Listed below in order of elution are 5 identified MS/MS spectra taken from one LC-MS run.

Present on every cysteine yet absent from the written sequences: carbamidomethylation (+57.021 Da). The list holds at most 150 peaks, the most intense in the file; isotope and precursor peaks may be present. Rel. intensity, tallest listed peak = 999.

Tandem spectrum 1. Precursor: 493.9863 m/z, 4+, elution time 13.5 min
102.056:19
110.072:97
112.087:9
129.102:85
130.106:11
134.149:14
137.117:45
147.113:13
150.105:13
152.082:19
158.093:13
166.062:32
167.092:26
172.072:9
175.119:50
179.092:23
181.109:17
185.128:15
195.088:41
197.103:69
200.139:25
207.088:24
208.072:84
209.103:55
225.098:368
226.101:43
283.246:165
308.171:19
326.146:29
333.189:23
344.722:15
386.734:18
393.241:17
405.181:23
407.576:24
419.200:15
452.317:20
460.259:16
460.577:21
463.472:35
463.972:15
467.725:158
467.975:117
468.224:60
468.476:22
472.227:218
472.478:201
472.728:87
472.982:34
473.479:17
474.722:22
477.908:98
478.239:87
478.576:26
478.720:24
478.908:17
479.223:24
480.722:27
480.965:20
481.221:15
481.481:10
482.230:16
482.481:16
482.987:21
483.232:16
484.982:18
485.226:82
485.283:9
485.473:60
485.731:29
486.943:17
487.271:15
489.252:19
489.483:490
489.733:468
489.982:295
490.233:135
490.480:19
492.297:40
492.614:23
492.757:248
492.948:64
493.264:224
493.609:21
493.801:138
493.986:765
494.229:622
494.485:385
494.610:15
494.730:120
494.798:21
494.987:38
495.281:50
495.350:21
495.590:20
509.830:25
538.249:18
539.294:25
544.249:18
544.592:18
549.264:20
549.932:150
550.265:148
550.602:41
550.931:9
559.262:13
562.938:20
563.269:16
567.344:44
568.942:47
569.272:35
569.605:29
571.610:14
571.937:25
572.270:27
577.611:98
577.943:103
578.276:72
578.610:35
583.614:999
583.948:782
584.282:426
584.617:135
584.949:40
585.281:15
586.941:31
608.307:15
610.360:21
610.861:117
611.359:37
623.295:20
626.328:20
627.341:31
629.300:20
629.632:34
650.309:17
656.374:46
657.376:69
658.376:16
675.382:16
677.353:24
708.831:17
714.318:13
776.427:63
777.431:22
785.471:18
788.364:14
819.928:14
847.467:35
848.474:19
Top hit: SHTSEGTRSRSHTSEGTR
Confidence in the match: very strong, 99%
Interpreted peaks: Imm-E (102.056), Imm-H (110.072), Imm-R-NH3 (112.087), y1-NH3+ (158.093), y1+ (175.119), a2+ (197.103), b2-H2O+ (207.088), b2+ (225.098), b2+ M+1 (226.101), b3+ (326.146), y3+ (333.189), y17++++ (472.227), y17++++ M+1 (472.478), y17++++ M+2 (472.728), y17++++ M+3 (472.982), y13+++ (477.908), y13+++ M+1 (478.239), y13+++ M+2 (478.576), y13+++ M+3 (478.908), int. RSRS (487.271), parent-H2O++++ (489.483), parent-NH3++++ (489.733), parent-NH3++++ M+1 (489.982), parent-NH3++++ M+2 (490.233), parent-NH3++++ M+3 (490.480), parent++++ (493.986), y5+ (549.264), y15+++ (549.932), y15+++ M+1 (550.265), y15+++ M+2 (550.602), y16+++ (583.614), y16+++ M+1 (583.948), y16+++ M+2 (584.282), y16+++ M+3 (584.617), y17+++ (629.300), y17+++ M+1 (629.632), y6+ (650.309)

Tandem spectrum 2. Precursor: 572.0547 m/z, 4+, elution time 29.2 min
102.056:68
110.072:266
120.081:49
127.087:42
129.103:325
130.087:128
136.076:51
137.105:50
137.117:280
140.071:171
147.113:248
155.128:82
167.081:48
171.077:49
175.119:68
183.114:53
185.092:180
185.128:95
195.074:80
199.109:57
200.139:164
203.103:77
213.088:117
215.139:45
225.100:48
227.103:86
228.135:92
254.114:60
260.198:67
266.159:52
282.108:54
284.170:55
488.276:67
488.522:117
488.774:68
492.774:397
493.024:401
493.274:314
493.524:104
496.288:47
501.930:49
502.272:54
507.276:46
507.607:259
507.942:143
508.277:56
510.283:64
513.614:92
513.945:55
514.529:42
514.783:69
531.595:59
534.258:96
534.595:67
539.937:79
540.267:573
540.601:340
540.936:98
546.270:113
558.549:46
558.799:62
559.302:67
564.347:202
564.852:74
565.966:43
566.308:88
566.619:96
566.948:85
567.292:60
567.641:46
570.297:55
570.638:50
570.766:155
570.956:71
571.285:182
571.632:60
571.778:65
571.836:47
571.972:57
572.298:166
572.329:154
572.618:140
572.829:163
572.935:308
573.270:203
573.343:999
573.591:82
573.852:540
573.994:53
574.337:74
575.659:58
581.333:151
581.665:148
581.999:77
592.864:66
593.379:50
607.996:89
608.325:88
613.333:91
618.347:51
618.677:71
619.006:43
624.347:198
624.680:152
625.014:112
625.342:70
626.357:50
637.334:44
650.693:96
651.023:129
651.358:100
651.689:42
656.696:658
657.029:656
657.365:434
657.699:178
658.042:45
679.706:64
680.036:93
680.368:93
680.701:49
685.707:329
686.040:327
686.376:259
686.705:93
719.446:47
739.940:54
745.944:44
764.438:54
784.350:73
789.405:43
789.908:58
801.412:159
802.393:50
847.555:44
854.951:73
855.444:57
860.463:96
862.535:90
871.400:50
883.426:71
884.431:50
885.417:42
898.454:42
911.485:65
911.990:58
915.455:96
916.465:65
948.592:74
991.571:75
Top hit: ETSPEQRGSEVHTKKTVMIK
Confidence in the match: very strong, 99%
Interpreted peaks: a1+ (102.056), Imm-H (110.072), y1-H2O+ (129.103), y1-NH3+ (130.087), y1+ (147.113), a2+ (203.103), b2-H2O+ (213.088), y2+ (260.198), y17++++ (492.774), y17++++ M+1 (493.024), y17++++ M+2 (493.274), y17++++ M+3 (493.524), y18++++ (514.529), y18++++ M+1 (514.783), y15+++ (581.333), y15+++ M+1 (581.665), y15+++ M+2 (581.999), y10++ (592.864), y16+++ (624.347), y16+++ M+1 (624.680), y16+++ M+2 (625.014), y17+++ (656.696), y17+++ M+1 (657.029), y17+++ M+2 (657.365), y17+++ M+3 (657.699), y18+++ (685.707), y18+++ M+1 (686.040), y18+++ M+2 (686.376), y18+++ M+3 (686.705), y6+ (719.446), b16++ (898.454), y8+ (948.592)

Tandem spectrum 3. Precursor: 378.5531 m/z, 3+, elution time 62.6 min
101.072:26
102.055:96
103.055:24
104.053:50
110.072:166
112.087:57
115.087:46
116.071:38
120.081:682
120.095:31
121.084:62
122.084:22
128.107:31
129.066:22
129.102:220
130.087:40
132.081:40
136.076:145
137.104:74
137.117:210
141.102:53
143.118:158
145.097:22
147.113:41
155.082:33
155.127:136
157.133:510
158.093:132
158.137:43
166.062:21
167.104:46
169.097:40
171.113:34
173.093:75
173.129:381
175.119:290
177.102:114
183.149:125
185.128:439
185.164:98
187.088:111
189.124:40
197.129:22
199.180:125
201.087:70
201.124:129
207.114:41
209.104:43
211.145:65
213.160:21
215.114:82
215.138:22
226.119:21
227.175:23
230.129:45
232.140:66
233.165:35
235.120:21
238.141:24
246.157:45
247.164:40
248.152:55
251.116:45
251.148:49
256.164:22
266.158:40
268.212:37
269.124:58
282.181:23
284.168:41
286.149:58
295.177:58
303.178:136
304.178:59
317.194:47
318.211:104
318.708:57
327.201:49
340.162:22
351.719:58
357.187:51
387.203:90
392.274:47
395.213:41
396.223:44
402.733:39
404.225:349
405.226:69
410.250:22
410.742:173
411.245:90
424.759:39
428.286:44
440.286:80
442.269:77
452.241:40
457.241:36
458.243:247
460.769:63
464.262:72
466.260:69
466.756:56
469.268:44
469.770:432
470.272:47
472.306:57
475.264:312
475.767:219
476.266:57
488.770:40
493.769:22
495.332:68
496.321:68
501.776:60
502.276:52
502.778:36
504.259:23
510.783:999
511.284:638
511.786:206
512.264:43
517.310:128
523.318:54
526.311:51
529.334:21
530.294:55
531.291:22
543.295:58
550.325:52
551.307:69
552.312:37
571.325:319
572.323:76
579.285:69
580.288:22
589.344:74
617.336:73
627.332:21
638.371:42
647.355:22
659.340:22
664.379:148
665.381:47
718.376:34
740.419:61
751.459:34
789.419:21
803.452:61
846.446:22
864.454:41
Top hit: LAERFLTAGR
Confidence in the match: very strong, 99%
Interpreted peaks: int. AG-CO (101.072), Imm-E (102.055), Imm-R-NH3 (112.087), Imm-F (120.081), Imm-F M+1 (121.084), int. AG (129.066), int. TA-CO (145.097), int. TA-H2O (155.082), a2+ (157.133), y1-NH3+ (158.093), a2+ M+1 (158.137), int. TA (173.093), y1+ (175.119), b2+ (185.128), int. LT-H2O (197.129), int. AE (201.087), y2-NH3+ (215.114), int. LT (215.138), y2+ (232.140), y3-NH3+ (286.149), y3+ (303.178), int. RF (304.178), int. AER (357.187), y4-NH3+ (387.203), y4+ (404.225), y4+ M+1 (405.226), y7++ (410.742), y7++ M+1 (411.245), y8-H2O++ (466.260), y8++ (475.264), y8++ M+1 (475.767), y8++ M+2 (476.266), y9-H2O++ (501.776), y9-H2O++ M+1 (502.276), y9-H2O++ M+2 (502.778), int. AERF (504.259), y9++ (510.783), y9++ M+1 (511.284), y9++ M+2 (511.786), y5+ (517.310), a5+ (589.344), b5+ (617.336), y6-NH3+ (647.355), y6+ (664.379), y6+ M+1 (665.381), y7-NH3+ (803.452)

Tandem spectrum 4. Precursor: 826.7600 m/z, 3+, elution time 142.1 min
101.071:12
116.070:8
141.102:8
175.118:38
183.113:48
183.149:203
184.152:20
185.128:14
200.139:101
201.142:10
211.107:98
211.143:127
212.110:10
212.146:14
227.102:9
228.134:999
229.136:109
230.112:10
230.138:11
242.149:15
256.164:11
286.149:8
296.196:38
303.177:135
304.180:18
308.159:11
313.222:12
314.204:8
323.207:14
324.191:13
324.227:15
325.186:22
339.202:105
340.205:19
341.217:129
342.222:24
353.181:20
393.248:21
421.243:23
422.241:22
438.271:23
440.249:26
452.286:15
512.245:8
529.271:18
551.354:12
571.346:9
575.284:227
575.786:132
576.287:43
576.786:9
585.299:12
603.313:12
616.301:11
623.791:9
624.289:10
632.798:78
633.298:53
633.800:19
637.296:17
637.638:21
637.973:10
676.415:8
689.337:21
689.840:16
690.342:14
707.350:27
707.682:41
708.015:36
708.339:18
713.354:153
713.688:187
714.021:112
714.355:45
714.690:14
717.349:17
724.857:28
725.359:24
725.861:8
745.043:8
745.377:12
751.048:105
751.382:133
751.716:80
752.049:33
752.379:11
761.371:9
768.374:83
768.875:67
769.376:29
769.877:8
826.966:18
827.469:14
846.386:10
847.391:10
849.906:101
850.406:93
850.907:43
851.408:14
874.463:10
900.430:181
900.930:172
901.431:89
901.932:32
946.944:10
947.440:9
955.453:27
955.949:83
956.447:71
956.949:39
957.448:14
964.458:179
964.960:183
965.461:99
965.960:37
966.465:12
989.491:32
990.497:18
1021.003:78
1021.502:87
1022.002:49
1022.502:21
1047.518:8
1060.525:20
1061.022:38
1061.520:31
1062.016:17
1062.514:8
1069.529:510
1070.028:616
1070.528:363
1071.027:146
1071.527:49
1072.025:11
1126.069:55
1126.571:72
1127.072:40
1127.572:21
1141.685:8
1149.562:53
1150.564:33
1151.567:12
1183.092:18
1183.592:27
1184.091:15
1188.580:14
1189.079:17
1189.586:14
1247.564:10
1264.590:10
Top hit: INLPIQTYSALN[+0.9840]FRETSPEQR
Confidence in the match: very strong, 99%
Interpreted peaks: Imm-Q (101.071), y1+ (175.118), int. LP-CO (183.149), int. LP-CO M+1 (184.152), int. AL (185.128), a2+ (200.139), a2+ M+1 (201.142), b2-NH3+ (211.107), int. LP (211.143), b2-NH3+ M+1 (212.110), int. LP M+1 (212.146), int. PE (227.102), b2+ (228.134), b2+ M+1 (229.136), int. QT (230.112), b2+ M+2 (230.138), int. IQ (242.149), y2-NH3+ (286.149), y2+ (303.177), y2+ M+1 (304.180), a3+ (313.222), b3-H2O+ (323.207), b3-NH3+ (324.191), int. LPI (324.227), int. NLP (325.186), int. PIQ (339.202), int. PIQ M+1 (340.205), b3+ (341.217), b3+ M+1 (342.222), b4-NH3+ (421.243), b4+ (438.271), int. PIQT (440.249), int. LPIQ (452.286), y4-NH3+ (512.245), y4+ (529.271), b5+ (551.354), y9++ (575.284), y9++ M+1 (575.786), y9++ M+2 (576.287), y9++ M+3 (576.786), int. PIQTY (603.313), y5+ (616.301), y10-H2O++ (623.791), y10-NH3++ (624.289), y10++ (632.798), y10++ M+1 (633.298), y10++ M+2 (633.800), y11++ (689.337), y11++ M+1 (689.840), int. PIQTYS (690.342), y18+++ (713.354), y18+++ M+1 (713.688), y18+++ M+2 (714.021), y18+++ M+3 (714.355), y6+ (717.349), y12++ (724.857), y12++ M+1 (725.359), y12++ M+2 (725.861), y19+++ (751.048), y19+++ M+1 (751.382), y19+++ M+2 (751.716), y19+++ M+3 (752.049), y13++ (768.374), y13++ M+1 (768.875), y13++ M+2 (769.376), y13++ M+3 (769.877), y7+ (846.386), y14++ (849.906), y14++ M+1 (850.406), y14++ M+2 (850.907), y14++ M+3 (851.408), y15++ (900.430), y15++ M+1 (900.930), y15++ M+2 (901.431), y15++ M+3 (901.932), y16-H2O++ (955.453), y16-NH3++ (955.949), y16-NH3++ M+1 (956.447), y16-NH3++ M+2 (956.949), y16-NH3++ M+3 (957.448), y16++ (964.458), y16++ M+1 (964.960), y16++ M+2 (965.461), y16++ M+3 (965.960), y17++ (1021.003), y17++ M+1 (1021.502), y17++ M+2 (1022.002), y17++ M+3 (1022.502), y18-H2O++ (1060.525), y18-NH3++ (1061.022), y18-NH3++ M+1 (1061.520), y18-NH3++ M+2 (1062.016), y18-NH3++ M+3 (1062.514), y18++ (1069.529), y18++ M+1 (1070.028), y18++ M+2 (1070.528), y18++ M+3 (1071.027), y19++ (1126.069), y19++ M+1 (1126.571), y19++ M+2 (1127.072), y19++ M+3 (1127.572), y9+ (1149.562), y9+ M+1 (1150.564), y9+ M+2 (1151.567), y20++ (1183.092), y20++ M+1 (1183.592), y20++ M+2 (1184.091), y10-NH3+ (1247.564), y10+ (1264.590)

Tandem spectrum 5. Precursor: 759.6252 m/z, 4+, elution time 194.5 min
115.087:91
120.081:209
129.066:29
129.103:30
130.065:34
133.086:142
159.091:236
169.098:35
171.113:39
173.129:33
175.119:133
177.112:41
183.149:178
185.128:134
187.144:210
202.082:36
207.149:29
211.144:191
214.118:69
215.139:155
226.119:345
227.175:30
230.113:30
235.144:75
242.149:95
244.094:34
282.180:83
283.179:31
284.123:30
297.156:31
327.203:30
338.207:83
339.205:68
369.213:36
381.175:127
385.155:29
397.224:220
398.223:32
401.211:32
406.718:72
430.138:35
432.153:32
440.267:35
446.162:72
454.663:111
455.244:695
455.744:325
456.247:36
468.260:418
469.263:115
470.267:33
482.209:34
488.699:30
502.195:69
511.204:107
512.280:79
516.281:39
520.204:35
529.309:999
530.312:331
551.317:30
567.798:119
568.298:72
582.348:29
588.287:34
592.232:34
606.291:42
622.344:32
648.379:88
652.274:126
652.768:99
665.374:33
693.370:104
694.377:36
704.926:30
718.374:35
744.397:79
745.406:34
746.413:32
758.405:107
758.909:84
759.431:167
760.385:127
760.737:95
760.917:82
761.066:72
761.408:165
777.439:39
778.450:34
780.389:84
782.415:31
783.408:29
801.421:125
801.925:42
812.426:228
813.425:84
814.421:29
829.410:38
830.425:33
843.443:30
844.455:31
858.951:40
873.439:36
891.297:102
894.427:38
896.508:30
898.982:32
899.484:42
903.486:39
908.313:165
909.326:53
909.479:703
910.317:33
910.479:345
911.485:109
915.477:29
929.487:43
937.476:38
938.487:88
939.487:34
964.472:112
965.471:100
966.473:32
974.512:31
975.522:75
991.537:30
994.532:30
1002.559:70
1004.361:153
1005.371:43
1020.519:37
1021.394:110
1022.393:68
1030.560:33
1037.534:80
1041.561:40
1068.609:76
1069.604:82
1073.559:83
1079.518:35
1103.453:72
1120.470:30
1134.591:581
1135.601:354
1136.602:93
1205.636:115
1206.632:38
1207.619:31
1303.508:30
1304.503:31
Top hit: QEDFCNNLVNSLPLWAPQPPADPGSLR
Confidence in the match: strong, 90%
Interpreted peaks: Imm-F (120.081), Imm-W (159.091), int. AP (169.098), y1+ (175.119), int. LP-CO (183.149), int. NS (202.082), int. LP (211.144), int. VN (214.118), int. PQ (226.119), a2+ (230.113), int. PAD (284.123), int. APQ (297.156), int. NLV (327.203), int. PPAD (381.175), int. PLW (397.224), int. PLW M+1 (398.223), y8++ (406.718), y9++ (455.244), y9++ M+1 (455.744), y9++ M+2 (456.247), int. PLWA (468.260), int. PLWA M+1 (469.263), int. PLWA M+2 (470.267), b4-H2O+ (502.195), y5-NH3+ (512.280), b4+ (520.204), y5+ (529.309), y5+ M+1 (530.312), y11++ (567.798), y11++ M+1 (568.298), int. PQPPAD (606.291), int. PLWAPQ (693.370), int. PLWAPQ M+1 (694.377), y15++ (801.421), y15++ M+1 (801.925), y8+ (812.426), y8+ M+1 (813.425), b7-NH3+ (891.297), b7+ (908.313), y9+ (909.479), y9+ M+1 (910.479), y9+ M+2 (911.485), y10-NH3+ (1020.519), b8+ (1021.394), b8+ M+1 (1022.393), y10+ (1037.534), b9-NH3+ (1103.453), b9+ (1120.470), y11+ (1134.591), y11+ M+1 (1135.601), y11+ M+2 (1136.602), y12+ (1205.636), y12+ M+1 (1206.632)

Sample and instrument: Organism of origin: Homo sapiens. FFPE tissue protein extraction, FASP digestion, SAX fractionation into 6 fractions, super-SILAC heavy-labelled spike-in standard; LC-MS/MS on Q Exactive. Experimental condition: material: prostate tissue, FFPE radical prostatectomy; extract: whole cell protein extract, FASP digest; method: super-SILAC spike-in, SAX fractionation, Q Exactive. The peptides come from proteins digested with trypsin. Peptide fragmentation: HCD.